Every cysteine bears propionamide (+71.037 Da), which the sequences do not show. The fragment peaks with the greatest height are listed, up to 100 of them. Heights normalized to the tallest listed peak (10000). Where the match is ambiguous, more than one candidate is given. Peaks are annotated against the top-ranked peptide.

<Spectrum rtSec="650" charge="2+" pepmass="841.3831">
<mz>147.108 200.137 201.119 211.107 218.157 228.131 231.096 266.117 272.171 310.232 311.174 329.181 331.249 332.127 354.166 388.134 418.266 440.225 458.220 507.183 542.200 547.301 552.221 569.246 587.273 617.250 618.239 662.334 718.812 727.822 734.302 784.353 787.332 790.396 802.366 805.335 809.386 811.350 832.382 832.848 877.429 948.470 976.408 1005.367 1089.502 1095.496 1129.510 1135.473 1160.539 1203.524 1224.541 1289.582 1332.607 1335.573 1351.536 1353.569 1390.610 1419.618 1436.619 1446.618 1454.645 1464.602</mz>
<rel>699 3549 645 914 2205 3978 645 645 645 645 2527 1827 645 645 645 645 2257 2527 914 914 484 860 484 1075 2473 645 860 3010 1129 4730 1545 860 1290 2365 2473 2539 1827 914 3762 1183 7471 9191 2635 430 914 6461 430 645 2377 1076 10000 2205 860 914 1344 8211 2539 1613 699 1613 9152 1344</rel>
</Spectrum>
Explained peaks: y4+ 418.266, y5+ 547.301, y6+ 662.334, y7+ 790.396, y8+ 877.429, y9+ 948.470, y10+ 1095.496, y11+ 1224.541, y12+ 1353.569, y13+ 1454.645, y13++ 727.822, y14++ 784.353, b2+ 228.131, b3+ 329.181, b4+ 458.220, b5+ 587.273, b6+ 734.302, b7+ 805.335, b10+ 1135.473, b12+ 1351.536, b13+ 1464.602, y11-CH4SO+ 1160.539, y12-CH4SO+ 1289.582, y12-H2O+ 1335.573, y13-H2O+ 1436.619, y13-H2O++ 718.812, b2-NH3+ 211.107, b3-H2O+ 311.174, b5-H2O+ 569.246, b7-H2O+ 787.332, b13-H2O+ 1446.618, a2+ 200.137, precursor-CH4SO++ 809.386, precursor-H2O++ 832.382, int TE 231.096
Peptide: NLTEEM[Oxidation]ASQDESIAK
Match probability: 50%
Other contenders: NLTEEM[Oxidation]ASQDESLAK (50%)
The I/L forms fit the peaks equally well.

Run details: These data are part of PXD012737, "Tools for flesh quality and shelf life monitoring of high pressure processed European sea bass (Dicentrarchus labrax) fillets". Source organism: Dicentrarchus labrax. Sample conditions: run type: pooled QC. Digestion: trypsin. The instrument in this experiment was TripleTOF 5600.